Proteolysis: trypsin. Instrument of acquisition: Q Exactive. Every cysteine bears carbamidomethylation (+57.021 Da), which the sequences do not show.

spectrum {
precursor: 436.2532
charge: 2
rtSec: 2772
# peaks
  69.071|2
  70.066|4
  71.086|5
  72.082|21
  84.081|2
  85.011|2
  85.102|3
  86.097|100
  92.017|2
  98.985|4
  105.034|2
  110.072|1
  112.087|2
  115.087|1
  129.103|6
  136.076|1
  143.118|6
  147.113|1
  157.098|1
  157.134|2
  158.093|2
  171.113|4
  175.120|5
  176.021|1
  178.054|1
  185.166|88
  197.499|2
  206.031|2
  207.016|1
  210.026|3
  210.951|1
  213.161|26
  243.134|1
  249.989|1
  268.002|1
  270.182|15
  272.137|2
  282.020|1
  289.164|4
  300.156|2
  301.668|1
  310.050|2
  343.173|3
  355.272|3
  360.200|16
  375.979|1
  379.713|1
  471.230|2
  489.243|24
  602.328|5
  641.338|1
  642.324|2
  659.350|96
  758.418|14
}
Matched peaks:
m/z 72.082: imm. V
m/z 86.097: imm. L/I
m/z 112.087: imm. R-NH3
m/z 129.103: internal VG-CO
m/z 143.118: internal GI-CO
m/z 157.098: internal VG
m/z 158.093: y1-NH3
m/z 171.113: internal GI
m/z 175.120: y1
m/z 185.166: a2
m/z 213.161: b2
m/z 243.134: internal IE
m/z 270.182: b3
m/z 272.137: y3-NH3
m/z 289.164: y3
m/z 300.156: internal GIE
m/z 301.668: y6++
m/z 343.173: y4-NH3
m/z 360.200: y4
m/z 379.713: y8++
m/z 471.230: y5-H2O
m/z 489.243: y5
m/z 602.328: y6
m/z 641.338: y7-H2O
m/z 642.324: y7-NH3
m/z 659.350: y7
m/z 758.418: y8
ID: IVGIEAGGR - near certain, 99%
Modified residues: none
Calculated mass: 870.4923 Da
Precursor error: -0.5 ppm
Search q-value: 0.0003